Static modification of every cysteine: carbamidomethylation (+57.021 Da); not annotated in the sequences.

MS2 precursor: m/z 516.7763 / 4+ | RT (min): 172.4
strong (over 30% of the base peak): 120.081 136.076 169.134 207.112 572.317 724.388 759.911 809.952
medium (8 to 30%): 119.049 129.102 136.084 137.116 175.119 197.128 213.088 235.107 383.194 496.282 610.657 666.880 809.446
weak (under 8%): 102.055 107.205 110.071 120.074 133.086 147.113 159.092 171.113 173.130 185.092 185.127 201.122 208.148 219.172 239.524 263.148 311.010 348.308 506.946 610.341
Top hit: YADPVADLLDKWGAFRAR
Conf.: near certain, 99%
Modified residues: none
Matched intensity: 82%
Backbone bonds with an ion: 9 of 17
Protein: Carboxy-terminal domain RNA polymerase II polypeptide A small phosphatase 1 (CTDSP1, Q9GZU7)
Protein's organism: Homo sapiens
Annotated peaks:
* 120.081 = imm. F
* 136.076 = imm. Y
* 159.092 = imm. W
* 169.134 = int. PV-CO
* 171.113 = int. VA
* 175.119 = y1
* 185.092 = int. DP-CO
* 197.128 = int. PV
* 207.112 = a2
* 213.088 = int. DP
* 235.107 = b2
* 383.194 = int. ADPV
* 496.282 = y8++
* 506.946 = y13+++
* 572.317 = y15+++
* 610.341 = y10++
* 610.657 = y16+++
* 666.880 = y11++
* 724.388 = y12++
* 759.911 = y13++
* 809.446 = y14++
* 809.952 = y14++ M+1

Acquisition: The sample was sourced from Homo sapiens. Cleavage enzyme: trypsin. Peptides were fragmented with HCD.